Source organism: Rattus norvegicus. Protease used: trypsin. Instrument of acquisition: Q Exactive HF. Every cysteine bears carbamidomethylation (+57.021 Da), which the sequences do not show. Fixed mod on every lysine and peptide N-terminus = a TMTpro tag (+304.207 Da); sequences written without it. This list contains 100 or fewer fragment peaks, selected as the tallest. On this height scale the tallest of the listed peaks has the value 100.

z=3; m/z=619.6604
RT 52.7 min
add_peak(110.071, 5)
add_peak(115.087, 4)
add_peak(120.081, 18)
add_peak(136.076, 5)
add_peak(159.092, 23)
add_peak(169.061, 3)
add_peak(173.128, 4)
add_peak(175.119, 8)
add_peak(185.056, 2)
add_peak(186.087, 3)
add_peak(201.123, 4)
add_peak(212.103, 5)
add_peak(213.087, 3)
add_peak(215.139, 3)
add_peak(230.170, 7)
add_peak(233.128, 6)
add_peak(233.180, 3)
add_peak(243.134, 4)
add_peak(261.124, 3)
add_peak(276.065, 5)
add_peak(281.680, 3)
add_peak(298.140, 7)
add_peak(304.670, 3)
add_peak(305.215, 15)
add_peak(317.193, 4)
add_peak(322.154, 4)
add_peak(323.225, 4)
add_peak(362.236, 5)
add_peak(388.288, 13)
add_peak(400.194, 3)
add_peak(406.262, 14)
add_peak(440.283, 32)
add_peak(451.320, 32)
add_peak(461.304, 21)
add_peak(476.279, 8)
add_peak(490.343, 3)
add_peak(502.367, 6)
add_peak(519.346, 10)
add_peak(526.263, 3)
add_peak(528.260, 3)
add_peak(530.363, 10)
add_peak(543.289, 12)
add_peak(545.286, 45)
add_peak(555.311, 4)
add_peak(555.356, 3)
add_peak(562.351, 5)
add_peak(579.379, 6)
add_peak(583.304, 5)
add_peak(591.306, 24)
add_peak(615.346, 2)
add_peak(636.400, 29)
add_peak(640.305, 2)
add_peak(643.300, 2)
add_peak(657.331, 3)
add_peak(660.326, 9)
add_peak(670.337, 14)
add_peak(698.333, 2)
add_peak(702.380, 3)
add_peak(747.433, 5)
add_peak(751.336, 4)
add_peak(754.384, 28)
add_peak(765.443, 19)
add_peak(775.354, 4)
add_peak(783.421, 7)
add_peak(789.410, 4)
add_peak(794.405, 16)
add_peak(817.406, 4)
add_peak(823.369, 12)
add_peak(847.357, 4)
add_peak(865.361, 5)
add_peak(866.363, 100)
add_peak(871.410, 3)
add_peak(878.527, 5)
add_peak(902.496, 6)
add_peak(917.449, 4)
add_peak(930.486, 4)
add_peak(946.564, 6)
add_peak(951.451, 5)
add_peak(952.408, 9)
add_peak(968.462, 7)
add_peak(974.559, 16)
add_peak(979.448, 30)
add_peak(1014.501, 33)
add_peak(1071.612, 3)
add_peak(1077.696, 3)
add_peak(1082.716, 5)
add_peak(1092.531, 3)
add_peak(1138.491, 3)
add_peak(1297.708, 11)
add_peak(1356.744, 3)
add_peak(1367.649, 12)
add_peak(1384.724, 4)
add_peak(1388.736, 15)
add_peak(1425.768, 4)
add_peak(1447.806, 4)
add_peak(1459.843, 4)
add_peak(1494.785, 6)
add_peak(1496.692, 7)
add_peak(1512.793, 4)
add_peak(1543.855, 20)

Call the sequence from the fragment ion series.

Precursor (3+) at m/z 619.6604: neutral mass 1855.959 Da.

Here is the y series, read from the C-terminus and starting from water plus a proton (19.018):
y1 451.320: +432.302 = K(+304.21)
y2 579.379: +128.059 = Q
y3 636.400: +57.021 = G
y4 765.443: +129.043 = E
y5 878.527: +113.084 = L/I
MH+ - last y ion: 978.44 = an unresolved gap

b series (read from the N-terminus; start 1.007, a proton):
b1 362.236: +361.229 = G with the terminal +304.21
b2 476.279: +114.043 = N
b3 591.306: +115.027 = D
b4 751.336: +160.030 = C(+57.02)
b5 866.363: +115.027 = D
b6 979.448: +113.085 = L/I
b7 1092.531: +113.083 = L/I

The matching sequence is GNDCDLLEGQK, which has a calculated mass of 1855.960 Da. Telling L from I takes more than these masses.

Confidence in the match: secure
Fragment annotation:
y2-NH3(2+): 281.680
tag ion: 305.215
b1: 362.236
y1: 451.320
b2: 476.279
y2-NH3: 562.351
y2: 579.379
b3: 591.306
y3: 636.400
y4-H2O: 747.433
b4: 751.336
y4: 765.443
b5: 866.363
y5: 878.527
a6: 951.451
b6: 979.448
b7: 1092.531